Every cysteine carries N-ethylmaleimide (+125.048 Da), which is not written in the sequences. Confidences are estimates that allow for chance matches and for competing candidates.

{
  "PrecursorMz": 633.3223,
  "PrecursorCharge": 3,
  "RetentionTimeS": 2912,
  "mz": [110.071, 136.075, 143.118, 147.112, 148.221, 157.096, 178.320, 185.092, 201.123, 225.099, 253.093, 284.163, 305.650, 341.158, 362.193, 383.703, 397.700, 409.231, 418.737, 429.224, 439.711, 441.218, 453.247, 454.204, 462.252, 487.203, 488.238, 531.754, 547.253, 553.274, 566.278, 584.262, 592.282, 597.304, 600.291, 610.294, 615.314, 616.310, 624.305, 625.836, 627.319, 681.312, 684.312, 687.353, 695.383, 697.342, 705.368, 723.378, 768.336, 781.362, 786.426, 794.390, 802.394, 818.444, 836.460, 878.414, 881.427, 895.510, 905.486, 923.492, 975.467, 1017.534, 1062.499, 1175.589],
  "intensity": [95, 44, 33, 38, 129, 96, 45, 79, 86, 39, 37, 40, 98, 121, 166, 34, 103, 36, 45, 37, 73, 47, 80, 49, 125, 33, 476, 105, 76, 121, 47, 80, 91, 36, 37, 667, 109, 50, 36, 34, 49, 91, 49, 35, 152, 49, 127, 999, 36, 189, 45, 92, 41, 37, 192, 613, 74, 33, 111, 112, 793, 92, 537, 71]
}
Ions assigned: {"b8": 723.378, "y8": 975.467, "b7": 610.294, "y7": 878.414, "y9": 1062.499, "y8 2+": 488.238, "b9": 836.460, "y6": 781.362, "b8 2+": 362.193, "a8": 695.383, "b8-H2O": 705.368, "b10 2+": 462.252, "b6": 553.274, "b10": 923.492, "b10-H2O": 905.486, "y9 2+": 531.754, "b7 2+": 305.650, "GV internal": 157.096, "immonium H": 110.071, "PPPHHD internal": 681.312, "b7-H2O": 592.282, "IS internal": 201.123, "PPHHD internal": 584.262, "b10-H2O 2+": 453.247, "SP internal": 185.092, "y4": 547.253, "y7 2+": 439.711, "y10": 1175.589, "b5": 454.204, "y5": 684.312, "PPHHDI internal": 697.342, "p-H2O 3+": 627.319, "b9 2+": 418.737, "immonium Y": 136.075, "b16 2+": 802.394, "b2": 225.099, "PHHDI internal": 600.291, "PPPH internal": 429.224, "b9-H2O": 818.444, "HD internal": 253.093, "PHHD internal": 487.203}
Peptide candidates:
1) HSTAGVGLISPPPHHDIY | 0.99
Mods: none
Formula: C86H128N24O25
Monoisotopic mass: 1896.9482 Da
Cleavages seen: 12 of 17
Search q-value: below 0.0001
Observed mass: 1896.945 Da
Cleavage: one end was not made by the enzyme
Residues the ladder does not order: H1-S2, T3-G5, H15-D16, I17-Y18

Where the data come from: Species listed for the study: Yarrowia lipolytica and Rhodotorula toruloides. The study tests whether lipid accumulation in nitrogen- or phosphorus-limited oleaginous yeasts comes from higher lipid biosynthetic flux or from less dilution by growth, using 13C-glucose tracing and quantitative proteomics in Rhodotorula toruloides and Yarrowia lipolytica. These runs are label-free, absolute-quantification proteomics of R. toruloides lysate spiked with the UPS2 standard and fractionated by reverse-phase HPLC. The sample: strain: IFO0880; material: cells; method: label-free data-dependent acquisition, Orbitrap Fusion Lumos. The proteins were cleaved with trypsin. Precursors were fragmented using HCD.